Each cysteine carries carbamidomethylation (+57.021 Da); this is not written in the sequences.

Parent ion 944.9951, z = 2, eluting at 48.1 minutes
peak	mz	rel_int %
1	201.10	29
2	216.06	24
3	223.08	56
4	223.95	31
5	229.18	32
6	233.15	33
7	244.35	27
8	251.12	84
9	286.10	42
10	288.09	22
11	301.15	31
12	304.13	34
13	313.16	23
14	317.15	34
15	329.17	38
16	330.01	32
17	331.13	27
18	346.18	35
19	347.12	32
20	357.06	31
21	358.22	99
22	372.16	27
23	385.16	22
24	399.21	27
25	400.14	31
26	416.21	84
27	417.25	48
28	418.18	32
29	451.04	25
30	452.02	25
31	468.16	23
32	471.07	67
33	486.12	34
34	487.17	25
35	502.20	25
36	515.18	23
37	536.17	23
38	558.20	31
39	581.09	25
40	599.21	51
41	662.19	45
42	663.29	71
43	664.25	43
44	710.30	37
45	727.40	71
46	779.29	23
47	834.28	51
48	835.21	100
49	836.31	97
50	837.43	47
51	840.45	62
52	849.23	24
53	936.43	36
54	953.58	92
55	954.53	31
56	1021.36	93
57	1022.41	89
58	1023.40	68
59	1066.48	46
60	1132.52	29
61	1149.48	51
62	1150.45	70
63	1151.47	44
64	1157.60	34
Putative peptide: YSDNTAGNILLQQLGGPK (very strong)
Modified residues: none | Share of listed intensity explained: 22% | From protein: Beta-lactamase (penP, P39824) | Protein's organism: Bacillus subtilis | Order not fixed by the main ion series: Y1-S2, D3-T5, A6-I9, Q13-L14, G16-K18
Marked peaks: 301.15: y3, 358.22: y4, 599.21: y6, 727.40: y7, 840.45: y8, 953.58: y9, 251.12: b2, 581.09: b5, 223.08: a2, 954.53: y9+i

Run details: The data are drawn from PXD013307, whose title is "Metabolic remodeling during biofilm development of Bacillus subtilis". The sample is from Bacillus subtilis subsp. subtilis NCIB 3610 = ATCC 6051 = DSM 10. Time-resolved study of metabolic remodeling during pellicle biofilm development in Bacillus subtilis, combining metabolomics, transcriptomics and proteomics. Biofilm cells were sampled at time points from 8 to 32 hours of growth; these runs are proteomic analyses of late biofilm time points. Conditions of this sample: strain: NCIB 3610; material: pellicle biofilm cells; time: 28 h. Protein digestion was performed with trypsin. Fragmentation mode: HCD. Expect fragment mass errors of up to 0.5 m/z.